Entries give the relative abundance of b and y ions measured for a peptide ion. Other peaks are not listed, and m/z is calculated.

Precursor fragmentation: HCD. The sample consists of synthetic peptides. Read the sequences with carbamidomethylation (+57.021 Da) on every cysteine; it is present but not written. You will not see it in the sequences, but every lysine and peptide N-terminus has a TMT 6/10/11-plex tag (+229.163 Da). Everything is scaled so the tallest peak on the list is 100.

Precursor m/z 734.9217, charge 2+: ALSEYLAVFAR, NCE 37
175.119 91 y1 | 246.156 12 y2 | 301.207 97 b1 | 393.224 15 y3 | 414.291 45 b2
492.293 11 y4 | 501.323 22 b3 | 563.330 15 y5 | 630.366 62 b4 | 676.414 14 y6
793.429 100 b5 | 839.477 38 y7 | 906.513 56 b6 | 968.520 17 y8 | 977.551 95 b7
1055.552 53 y9 | 1076.619 37 b8 | 1168.636 46 y10 | 1223.687 9 b9 | 1294.724 15 b10

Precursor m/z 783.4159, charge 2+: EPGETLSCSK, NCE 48
359.213 100 b1 | 376.276 25 y1 | 456.266 8 b2 | 463.308 26 y2 | 513.287 7 b3
623.338 16 y3 | 642.330 16 b4 | 710.370 22 y4 | 743.377 8 b5 | 823.455 7 y5
856.461 2 b6 | 924.502 4 y6 | 943.493 1 b7 | 1110.566 2 y8 | 1207.619 4 y9

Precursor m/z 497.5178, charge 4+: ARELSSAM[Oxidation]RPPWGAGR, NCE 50
175.119 81 y1 | 229.158 43 b2++ | 232.140 15 y2 | 293.679 29 b3++ | 301.207 39 b1
303.178 13 y3 | 322.169 22 y6++ | 350.221 9 b4++ | 360.199 80 y4 | 370.696 33 y7++
393.737 15 b5++ | 437.253 47 b6++ | 448.746 9 y8++ | 457.308 5 b2 | 472.772 47 b7++
481.264 13 b11+++ | 546.278 62 y5 | 586.351 6 b3 | 643.331 96 y6 | 740.384 100 y7
873.499 14 b6 | 878.462 2 b14++ | 944.536 11 b7

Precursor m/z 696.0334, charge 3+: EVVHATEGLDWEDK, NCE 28
347.708 28 b4++ | 376.276 20 y1 | 383.226 22 b5++ | 403.716 4 y4++ | 433.750 26 b6++
458.281 4 b2 | 491.303 33 y2 | 498.272 24 b7++ | 517.771 7 y6++ | 526.782 62 b8++
557.350 16 b3 | 583.324 22 b9++ | 620.345 38 y3 | 640.838 100 b10++ | 694.409 16 b4
733.878 14 b11++ | 765.446 7 b5 | 798.399 17 b12++ | 806.425 39 y4 | 855.912 6 b13++
866.493 3 b6 | 921.452 37 y5 | 1034.536 7 y6 | 1052.557 2 b8 | 1091.557 13 y7
1220.600 7 y8 | 1280.668 2 b10 | 1321.647 6 y9

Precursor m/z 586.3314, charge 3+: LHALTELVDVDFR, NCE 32
175.119 6 y1 | 240.660 34 b2++ | 276.179 57 b3++ | 322.187 88 y2 | 332.721 31 b4++
343.254 7 b1 | 375.693 1 y6++ | 383.245 27 b5++ | 437.214 9 y3 | 447.766 100 b6++
480.313 36 b2 | 504.308 27 b7++ | 536.283 28 y4 | 551.350 56 b3 | 553.842 2 b8++
611.356 8 b9++ | 651.310 69 y5 | 664.434 28 b4 | 750.378 68 y6 | 765.482 7 b5
863.462 36 y7 | 894.525 18 b6 | 992.505 21 y8 | 1007.609 6 b7 | 1093.552 27 y9
1206.636 3 y10

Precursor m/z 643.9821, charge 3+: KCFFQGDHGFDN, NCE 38
133.061 4 y1 | 248.088 6 y2 | 294.218 3 b1++ | 374.233 5 b2++ | 447.767 11 b3++
521.301 11 b4++ | 585.331 14 b5++ | 587.428 3 b1 | 589.237 2 y5 | 613.841 10 b6++
671.355 100 b7++ | 739.884 2 b8++ | 768.395 2 b9++ | 1341.703 2 b7

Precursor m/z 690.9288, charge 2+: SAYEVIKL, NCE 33
317.202 48 b1 | 388.239 48 b2 | 489.360 57 y2 | 551.303 34 b3 | 602.444 44 y3
625.381 100 b7++ | 680.345 72 b4 | 701.512 41 y4 | 779.414 54 b5 | 830.555 24 y5
892.498 38 b6 | 993.618 24 y6 | 1064.655 21 y7

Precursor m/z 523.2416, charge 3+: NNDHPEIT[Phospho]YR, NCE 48
175.119 35 y1 | 338.182 15 y2 | 344.213 25 b1 | 355.675 8 b4++ | 404.201 5 b5++
458.256 30 b2 | 468.722 2 b6++ | 573.283 100 b3 | 710.342 8 b4

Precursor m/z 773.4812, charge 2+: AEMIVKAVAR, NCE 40
175.119 100 y1 | 246.156 11 y2 | 301.207 63 b1 | 345.224 10 y3 | 416.262 26 y4
430.250 88 b2 | 558.860 13 y8++ | 561.290 84 b3 | 565.854 50 b6++ | 601.373 60 b7++
650.907 53 b8++ | 674.374 81 b4 | 686.425 24 b9++ | 872.588 32 y6 | 985.672 17 y7
1116.712 27 y8 | 1130.701 11 b6 | 1201.738 12 b7 | 1245.755 25 y9 | 1300.806 7 b8